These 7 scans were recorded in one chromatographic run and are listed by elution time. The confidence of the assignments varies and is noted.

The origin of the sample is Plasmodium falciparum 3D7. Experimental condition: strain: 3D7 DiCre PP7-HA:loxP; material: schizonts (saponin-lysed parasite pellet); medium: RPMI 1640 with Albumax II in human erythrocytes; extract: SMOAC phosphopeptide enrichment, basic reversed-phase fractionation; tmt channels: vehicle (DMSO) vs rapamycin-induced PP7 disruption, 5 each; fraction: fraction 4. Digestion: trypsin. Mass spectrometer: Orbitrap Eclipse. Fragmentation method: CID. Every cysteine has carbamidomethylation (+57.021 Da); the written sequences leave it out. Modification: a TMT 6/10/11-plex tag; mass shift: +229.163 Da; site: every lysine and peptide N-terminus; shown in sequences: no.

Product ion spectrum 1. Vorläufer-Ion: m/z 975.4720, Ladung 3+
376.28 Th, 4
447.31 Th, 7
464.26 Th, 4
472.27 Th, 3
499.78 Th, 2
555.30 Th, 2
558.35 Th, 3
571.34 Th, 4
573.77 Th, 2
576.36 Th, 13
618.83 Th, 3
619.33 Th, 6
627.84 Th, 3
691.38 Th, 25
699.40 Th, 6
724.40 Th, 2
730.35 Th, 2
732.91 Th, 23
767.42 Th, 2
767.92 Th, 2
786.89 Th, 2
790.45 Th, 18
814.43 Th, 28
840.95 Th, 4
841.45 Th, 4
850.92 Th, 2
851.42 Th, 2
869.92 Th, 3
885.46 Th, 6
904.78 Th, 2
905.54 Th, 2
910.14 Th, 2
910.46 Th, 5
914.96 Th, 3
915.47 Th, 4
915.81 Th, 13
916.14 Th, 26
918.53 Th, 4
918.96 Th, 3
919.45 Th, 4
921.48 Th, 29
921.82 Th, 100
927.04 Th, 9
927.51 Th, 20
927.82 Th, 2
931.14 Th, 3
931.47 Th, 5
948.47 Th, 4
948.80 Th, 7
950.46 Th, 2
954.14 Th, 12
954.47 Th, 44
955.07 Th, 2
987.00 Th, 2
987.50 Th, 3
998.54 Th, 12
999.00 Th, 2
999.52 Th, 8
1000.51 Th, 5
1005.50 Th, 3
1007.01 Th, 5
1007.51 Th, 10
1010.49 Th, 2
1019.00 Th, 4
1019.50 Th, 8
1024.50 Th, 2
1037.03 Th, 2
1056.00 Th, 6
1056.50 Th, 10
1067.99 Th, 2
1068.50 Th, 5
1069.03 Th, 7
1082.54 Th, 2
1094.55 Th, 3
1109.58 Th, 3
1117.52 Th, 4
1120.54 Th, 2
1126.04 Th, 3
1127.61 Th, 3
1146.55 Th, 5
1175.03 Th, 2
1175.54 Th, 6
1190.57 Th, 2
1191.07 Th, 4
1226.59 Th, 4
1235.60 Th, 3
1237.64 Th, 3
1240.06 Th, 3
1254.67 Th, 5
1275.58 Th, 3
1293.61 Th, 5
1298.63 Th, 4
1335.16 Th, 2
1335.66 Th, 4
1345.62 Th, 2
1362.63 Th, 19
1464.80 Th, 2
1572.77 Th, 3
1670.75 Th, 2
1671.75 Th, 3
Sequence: QNVQDANM(ox)FS(ph)PIQQAHVDEAK, 99%
Assignments: 376.28: y1 +K, 447.31: y2 +A, 576.36: y3 +E, 691.38: y4 +D, 790.45: y5 +V, 927.51: y6 +H, 464.26: y6++, 998.54: y7 +A, 499.78: y7++, 1254.67: y9 +QQ, 627.84: y9++, 1464.80: y11 +PI, 732.91: y11++, 1056.00: y16++, 472.27: b2 +QN, 571.34: b3 +V, 699.40: b4 +Q, 814.43: b5 +D, 885.46: b6 +A, 1146.55: b8 +NM(ox), 1293.61: b9 +F, 1670.75: b12 +S(ph)PI, 1067.99: b16++, 1117.52: b17++ +V, 1175.03: b18++ +D, 558.35: y3-H2O, 1109.58: y8-NH3, 555.30: y8-NH3++, 1237.64: y9-NH3, 618.83: y9-H2O++, 619.33: y9-NH3++, 724.40: y11-NH3++, 767.42: y12-H3PO4++, 840.95: y13-H3PO4++, 1007.01: y16-H3PO4++, 1082.54: b8-CH4SO, 1362.63: b10-H3PO4, 1572.77: b12-H3PO4, 1019.00: b16-H3PO4++, 1126.04: b18-H3PO4++, 1190.57: b19-H3PO4++, 954.14: parent-CH4SO+++, 767.92: y12-H3PO4++ M+1, 841.45: y13-H3PO4++ M+1, 1007.51: y16-H3PO4++ M+1, 1019.50: b16-H3PO4++ M+1, 1056.50: y16++ M+1, 1191.07: b19-H3PO4++ M+1, 1671.75: b12 M+1

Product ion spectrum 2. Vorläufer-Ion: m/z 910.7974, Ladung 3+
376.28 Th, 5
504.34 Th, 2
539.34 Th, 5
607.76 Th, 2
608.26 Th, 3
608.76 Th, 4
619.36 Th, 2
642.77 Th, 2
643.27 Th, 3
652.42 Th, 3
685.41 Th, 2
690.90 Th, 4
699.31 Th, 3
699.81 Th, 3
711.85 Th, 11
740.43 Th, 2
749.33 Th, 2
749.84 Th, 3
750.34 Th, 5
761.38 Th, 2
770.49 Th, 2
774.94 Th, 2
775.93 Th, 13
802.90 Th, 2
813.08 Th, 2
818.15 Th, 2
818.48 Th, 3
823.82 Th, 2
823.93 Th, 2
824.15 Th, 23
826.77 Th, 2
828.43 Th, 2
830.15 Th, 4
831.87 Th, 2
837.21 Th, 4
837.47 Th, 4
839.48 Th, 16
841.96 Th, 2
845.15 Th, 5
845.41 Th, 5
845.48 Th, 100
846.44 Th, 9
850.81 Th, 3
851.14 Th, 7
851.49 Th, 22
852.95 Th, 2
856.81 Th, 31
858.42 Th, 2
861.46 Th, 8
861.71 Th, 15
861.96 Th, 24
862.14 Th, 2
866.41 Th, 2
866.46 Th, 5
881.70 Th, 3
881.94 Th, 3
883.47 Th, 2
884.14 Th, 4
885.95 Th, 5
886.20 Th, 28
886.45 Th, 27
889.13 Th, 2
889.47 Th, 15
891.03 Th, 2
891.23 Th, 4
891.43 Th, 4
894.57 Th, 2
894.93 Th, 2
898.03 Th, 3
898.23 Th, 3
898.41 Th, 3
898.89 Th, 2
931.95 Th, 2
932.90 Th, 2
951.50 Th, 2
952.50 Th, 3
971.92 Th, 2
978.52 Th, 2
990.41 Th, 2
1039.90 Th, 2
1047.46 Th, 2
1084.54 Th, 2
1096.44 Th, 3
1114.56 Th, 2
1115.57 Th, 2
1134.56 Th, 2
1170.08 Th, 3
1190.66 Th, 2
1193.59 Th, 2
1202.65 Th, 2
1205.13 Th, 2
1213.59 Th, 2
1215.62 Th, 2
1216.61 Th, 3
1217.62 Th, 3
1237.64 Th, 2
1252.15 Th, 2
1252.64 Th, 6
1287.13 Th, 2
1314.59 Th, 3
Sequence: KNS(ph)SES(ph)VKEEIM(ox)EK, 65% / KNSS(ph)ES(ph)VKEEIM(ox)EK, 25%
Too few site-determining ions to place the modification firmly.
Assignments (best match): 376.28: y1 +K, 690.90: y7++, 740.43: y8++ +V, 823.93: y9++ +S(ph), 1084.54: b5, 774.94: y9-H3PO4++, 770.49: b3-H3PO4, 1252.64: b7-H3PO4, 889.47: parent-CH4SO+++

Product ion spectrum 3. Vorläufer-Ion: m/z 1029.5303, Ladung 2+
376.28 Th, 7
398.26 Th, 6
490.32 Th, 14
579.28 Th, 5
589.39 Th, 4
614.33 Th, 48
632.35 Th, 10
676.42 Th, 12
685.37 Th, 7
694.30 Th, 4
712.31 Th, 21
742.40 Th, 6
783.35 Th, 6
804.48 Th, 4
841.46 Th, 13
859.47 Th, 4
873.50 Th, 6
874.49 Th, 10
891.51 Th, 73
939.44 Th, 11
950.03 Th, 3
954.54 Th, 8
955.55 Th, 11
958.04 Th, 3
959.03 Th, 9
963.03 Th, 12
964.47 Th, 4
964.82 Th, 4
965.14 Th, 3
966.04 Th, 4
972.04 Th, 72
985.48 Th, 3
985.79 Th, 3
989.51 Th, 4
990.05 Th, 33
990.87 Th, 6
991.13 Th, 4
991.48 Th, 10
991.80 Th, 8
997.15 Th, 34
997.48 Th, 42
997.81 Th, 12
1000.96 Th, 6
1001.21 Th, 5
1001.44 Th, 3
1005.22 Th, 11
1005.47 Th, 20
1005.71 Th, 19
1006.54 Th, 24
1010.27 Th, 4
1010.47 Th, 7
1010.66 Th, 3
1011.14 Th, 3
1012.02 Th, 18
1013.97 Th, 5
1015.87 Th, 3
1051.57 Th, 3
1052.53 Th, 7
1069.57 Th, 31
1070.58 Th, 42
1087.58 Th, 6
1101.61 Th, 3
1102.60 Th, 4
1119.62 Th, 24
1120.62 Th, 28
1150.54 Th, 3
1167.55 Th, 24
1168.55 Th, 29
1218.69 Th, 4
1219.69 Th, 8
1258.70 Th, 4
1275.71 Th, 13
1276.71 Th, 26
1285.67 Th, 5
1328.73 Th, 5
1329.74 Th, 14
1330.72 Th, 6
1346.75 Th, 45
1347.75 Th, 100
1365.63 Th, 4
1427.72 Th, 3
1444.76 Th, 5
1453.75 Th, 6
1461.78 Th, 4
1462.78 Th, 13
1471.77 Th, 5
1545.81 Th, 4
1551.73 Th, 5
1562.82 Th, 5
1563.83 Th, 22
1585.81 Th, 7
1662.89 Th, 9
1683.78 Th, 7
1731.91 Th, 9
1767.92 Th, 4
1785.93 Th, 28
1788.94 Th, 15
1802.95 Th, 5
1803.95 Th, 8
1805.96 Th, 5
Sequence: S(ph)VTDAGVIDSQSVNK, 99%
Assignments: 376.28: y1 +K, 490.32: y2 +N, 589.39: y3 +V, 676.42: y4 +S, 804.48: y5 +Q, 891.51: y6 +S, 1006.54: y7 +D, 1119.62: y8 +I, 1218.69: y9 +V, 1275.71: y10 +G, 1346.75: y11 +A, 1461.78: y12 +D, 1562.82: y13 +T, 712.31: b4, 783.35: b5 +A, 939.44: b7 +GV, 1052.53: b8 +I, 1167.55: b9 +D, 873.50: y6-H2O, 874.49: y6-NH3, 989.51: y7-NH3, 1101.61: y8-H2O, 1102.60: y8-NH3, 1328.73: y11-H2O, 1545.81: y13-NH3, 398.26: b2-H3PO4, 579.28: b3-H2O, 614.33: b4-H3PO4, 694.30: b4-H2O, 685.37: b5-H3PO4, 742.40: b6-H3PO4, 841.46: b7-H3PO4, 954.54: b8-H3PO4, 1069.57: b9-H3PO4, 1120.62: y8 M+1, 1168.55: b9 M+1

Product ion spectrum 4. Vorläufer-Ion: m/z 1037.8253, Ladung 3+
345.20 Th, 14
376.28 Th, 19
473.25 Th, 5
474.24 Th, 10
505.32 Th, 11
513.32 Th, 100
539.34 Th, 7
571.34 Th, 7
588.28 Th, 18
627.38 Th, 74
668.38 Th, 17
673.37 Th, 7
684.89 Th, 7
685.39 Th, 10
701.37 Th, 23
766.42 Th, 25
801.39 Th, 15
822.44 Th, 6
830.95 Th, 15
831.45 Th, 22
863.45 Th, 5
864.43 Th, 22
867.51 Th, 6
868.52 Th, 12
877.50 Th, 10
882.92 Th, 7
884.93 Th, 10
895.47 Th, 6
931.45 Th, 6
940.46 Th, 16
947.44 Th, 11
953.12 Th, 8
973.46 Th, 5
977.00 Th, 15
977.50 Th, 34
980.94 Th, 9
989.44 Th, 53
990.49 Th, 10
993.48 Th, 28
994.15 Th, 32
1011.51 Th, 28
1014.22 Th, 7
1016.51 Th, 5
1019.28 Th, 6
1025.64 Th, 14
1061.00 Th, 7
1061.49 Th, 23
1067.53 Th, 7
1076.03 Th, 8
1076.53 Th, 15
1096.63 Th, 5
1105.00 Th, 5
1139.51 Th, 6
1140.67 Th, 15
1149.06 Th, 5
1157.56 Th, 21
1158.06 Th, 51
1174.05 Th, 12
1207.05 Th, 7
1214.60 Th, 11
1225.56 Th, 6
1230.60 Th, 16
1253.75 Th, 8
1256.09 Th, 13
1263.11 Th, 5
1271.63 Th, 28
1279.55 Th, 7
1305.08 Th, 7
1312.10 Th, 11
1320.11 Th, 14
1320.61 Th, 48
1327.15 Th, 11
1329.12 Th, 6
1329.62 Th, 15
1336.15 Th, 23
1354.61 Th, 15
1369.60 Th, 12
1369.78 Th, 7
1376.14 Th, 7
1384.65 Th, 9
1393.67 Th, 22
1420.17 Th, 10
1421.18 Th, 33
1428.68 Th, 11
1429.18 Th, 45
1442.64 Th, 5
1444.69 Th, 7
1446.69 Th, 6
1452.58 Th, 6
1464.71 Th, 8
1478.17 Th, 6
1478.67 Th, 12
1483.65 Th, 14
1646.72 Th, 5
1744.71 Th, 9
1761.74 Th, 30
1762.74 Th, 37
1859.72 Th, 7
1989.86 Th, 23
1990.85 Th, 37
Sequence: NENIYES(ph)YEEYDIDKYEK, 99%
Assignments: 376.28: y1 +K, 505.32: y2 +E, 668.38: y3 +Y, 1025.64: y4 +K, 513.32: y4++, 1140.67: y5 +D, 1253.75: y6 +I, 627.38: y6++, 684.89: y7++ +D, 766.42: y8++ +Y, 830.95: y9++ +E, 895.47: y10++ +E, 977.00: y11++ +Y, 1320.11: y16++, 473.25: b2 +NE, 863.45: b5 +NIY, 822.44: y9-NH3++, 1011.51: y12-H3PO4++, 1076.03: y13-H3PO4++, 1157.56: y14-H3PO4++, 685.39: y7++ M+1, 831.45: y9++ M+1, 1076.53: y13-H3PO4++ M+1, 1158.06: y14-H3PO4++ M+1

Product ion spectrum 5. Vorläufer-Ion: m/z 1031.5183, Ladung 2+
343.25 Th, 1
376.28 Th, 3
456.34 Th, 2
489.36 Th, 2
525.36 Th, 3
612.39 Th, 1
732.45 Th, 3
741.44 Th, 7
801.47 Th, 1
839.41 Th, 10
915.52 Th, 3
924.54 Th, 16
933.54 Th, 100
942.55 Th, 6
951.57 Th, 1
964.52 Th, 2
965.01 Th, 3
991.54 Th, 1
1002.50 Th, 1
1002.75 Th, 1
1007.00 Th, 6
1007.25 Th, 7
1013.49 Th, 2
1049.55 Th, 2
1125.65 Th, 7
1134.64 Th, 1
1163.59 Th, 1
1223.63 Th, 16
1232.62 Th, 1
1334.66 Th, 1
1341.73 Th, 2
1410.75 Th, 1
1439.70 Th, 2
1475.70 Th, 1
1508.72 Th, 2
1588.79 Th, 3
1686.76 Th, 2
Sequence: LLS(ph)SEPINS(ph)NEIK, 98%
Assignments: 376.28: y1 +K, 489.36: y2 +I, 732.45: y4 +NE, 1013.49: y6 +NS(ph), 1223.63: y8 +PI, 1439.70: y10 +SE, 343.25: b1 +L, 456.34: b2 +L, 839.41: b5 +S(ph)SE, 1049.55: b7 +PI, 1163.59: b8 +N, 1686.76: b12, 801.47: y5-H3PO4, 915.52: y6-H3PO4, 1125.65: y8-H3PO4, 1334.66: y9-H2O, 1341.73: y10-H3PO4, 1508.72: y11-H3PO4, 525.36: b3-H3PO4, 612.39: b4-H3PO4, 741.44: b5-H3PO4, 951.57: b7-H3PO4, 1232.62: b9-H3PO4, 1475.70: b11-H3PO4, 1588.79: b12-H3PO4

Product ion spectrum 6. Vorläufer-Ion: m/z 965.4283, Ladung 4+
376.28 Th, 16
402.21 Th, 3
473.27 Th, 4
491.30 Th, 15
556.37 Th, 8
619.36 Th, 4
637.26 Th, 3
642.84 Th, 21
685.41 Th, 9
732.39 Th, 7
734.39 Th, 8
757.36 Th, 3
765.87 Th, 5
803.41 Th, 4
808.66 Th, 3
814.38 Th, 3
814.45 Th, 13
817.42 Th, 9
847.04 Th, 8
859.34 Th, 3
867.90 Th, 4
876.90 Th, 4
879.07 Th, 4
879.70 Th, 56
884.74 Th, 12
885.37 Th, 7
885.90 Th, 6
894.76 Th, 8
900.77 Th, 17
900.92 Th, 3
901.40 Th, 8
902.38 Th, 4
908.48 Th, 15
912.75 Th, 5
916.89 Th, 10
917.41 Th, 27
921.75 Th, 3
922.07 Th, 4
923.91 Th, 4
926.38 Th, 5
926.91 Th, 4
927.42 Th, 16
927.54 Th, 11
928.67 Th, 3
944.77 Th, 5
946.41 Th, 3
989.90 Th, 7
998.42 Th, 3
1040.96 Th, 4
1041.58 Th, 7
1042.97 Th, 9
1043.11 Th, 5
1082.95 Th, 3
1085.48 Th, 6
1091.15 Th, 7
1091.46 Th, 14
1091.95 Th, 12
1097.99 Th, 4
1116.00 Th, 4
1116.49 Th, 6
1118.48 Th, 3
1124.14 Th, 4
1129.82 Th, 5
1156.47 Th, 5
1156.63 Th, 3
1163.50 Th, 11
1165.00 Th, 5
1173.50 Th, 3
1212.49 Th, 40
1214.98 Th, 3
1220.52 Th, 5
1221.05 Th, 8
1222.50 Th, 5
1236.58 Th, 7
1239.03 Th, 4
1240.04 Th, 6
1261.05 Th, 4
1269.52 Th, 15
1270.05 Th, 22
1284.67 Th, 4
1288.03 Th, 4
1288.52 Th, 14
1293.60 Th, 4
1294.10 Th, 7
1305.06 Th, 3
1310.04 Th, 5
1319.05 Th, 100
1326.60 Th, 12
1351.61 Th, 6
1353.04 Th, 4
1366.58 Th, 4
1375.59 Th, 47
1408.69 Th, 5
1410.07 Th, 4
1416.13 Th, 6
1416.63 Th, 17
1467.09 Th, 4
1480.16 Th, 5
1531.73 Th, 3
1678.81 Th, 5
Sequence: NIVEELNNEMDFWQNDHIDDEQS(ph)DQDK, 99%
Assignments: 376.28: y1 +K, 491.30: y2 +D, 619.36: y3 +Q, 734.39: y4 +D, 901.40: y5 +S(ph), 637.26: y8++ +DEQ, 998.42: y14++, 1091.46: y15++ +W, 1165.00: y16++ +F, 1222.50: y17++ +D, 1288.03: y18++ +M, 556.37: b3 +NIV, 685.41: b4 +E, 814.45: b5 +E, 927.54: b6 +L, 1041.58: b7 +N, 1284.67: b9 +NE, 1293.60: b19++, 803.41: y5-H3PO4, 402.21: y5-H3PO4++, 989.90: y14-NH3++, 1082.95: y15-NH3++, 1116.00: y16-H3PO4++, 1156.47: y16-NH3++, 1173.50: y17-H3PO4++, 1239.03: y18-H3PO4++, 1294.10: b19++ M+1

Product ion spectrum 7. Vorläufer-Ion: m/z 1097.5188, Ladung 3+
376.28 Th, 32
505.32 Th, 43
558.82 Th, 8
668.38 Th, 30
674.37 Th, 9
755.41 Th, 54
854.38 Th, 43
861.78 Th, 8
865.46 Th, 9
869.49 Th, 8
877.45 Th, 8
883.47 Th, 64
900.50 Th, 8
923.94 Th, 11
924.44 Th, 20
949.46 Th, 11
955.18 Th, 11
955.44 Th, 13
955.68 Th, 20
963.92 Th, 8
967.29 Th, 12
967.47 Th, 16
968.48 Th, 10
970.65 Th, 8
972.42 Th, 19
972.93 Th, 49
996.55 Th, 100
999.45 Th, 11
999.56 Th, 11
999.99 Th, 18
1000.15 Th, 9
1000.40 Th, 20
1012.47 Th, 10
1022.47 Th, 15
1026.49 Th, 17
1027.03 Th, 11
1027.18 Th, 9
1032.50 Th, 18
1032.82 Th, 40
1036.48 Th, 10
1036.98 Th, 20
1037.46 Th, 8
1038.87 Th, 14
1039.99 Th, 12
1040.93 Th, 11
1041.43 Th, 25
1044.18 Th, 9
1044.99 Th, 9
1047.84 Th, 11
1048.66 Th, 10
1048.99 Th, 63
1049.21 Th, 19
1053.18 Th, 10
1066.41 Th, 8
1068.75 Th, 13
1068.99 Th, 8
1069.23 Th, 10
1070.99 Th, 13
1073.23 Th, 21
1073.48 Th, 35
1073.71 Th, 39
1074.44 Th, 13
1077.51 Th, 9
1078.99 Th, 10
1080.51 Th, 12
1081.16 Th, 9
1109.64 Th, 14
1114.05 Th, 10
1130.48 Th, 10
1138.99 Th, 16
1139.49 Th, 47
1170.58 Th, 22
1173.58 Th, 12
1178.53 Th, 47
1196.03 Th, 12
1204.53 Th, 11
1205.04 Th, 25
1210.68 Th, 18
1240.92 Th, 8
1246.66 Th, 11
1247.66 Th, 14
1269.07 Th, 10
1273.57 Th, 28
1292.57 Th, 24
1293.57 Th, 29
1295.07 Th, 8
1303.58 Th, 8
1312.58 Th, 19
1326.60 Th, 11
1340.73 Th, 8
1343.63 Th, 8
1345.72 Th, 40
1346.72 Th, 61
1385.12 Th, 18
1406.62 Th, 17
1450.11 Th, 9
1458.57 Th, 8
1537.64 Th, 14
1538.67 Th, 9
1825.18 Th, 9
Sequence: STS(ph)SS(ph)IILNNMNDANETIIQSYEK, 30% / STSS(ph)S(ph)IILNNMNDANETIIQSYEK, 25% / STS(ph)S(ph)SIILNNMNDANETIIQSYEK, 15% / ST(ph)SSS(ph)IILNNMNDANETIIQSYEK, 10%
Too few site-determining ions to place the modification firmly.
Assignments (best match): 376.28: y1 +K, 505.32: y2 +E, 668.38: y3 +Y, 755.41: y4 +S, 883.47: y5 +Q, 996.55: y6 +I, 1109.64: y7 +I, 1210.68: y8 +T, 877.45: y13++, 999.99: y15++ +NM, 1178.53: b8, 1292.57: b9 +N, 1406.62: b10 +N, 1537.64: b11 +M, 865.46: y5-H2O, 854.38: b6-H3PO4, 967.47: b7-H3PO4, 1293.57: b9 M+1